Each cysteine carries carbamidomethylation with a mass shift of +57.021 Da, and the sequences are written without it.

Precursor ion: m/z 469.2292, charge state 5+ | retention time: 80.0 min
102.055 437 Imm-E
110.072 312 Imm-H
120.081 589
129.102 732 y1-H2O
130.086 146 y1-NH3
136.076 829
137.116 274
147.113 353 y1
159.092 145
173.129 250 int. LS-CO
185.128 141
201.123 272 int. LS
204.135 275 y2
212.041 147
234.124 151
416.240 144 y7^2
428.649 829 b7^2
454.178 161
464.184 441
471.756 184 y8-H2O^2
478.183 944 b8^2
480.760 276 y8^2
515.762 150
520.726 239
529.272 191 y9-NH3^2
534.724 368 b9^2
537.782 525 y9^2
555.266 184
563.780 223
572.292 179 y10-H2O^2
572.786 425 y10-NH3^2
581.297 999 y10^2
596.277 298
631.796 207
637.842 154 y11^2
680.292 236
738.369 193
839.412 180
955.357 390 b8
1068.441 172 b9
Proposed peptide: CGQEEHDVLLSNEEDRKVGK (0.90)
Modified residues: only the fixed ones | Calculated mass: 2341.0968 Da | Mass error: +5.4 ppm | Protein match: Testin (TES, Q9UGI8) | Measured neutral mass: 2341.110 Da

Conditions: Derived from Homo sapiens. Sample details: material: breast tumour tissue (FFPE) spiked with super-SILAC mix. The digestion used trypsin. The technique used to fragment the peptides was HCD.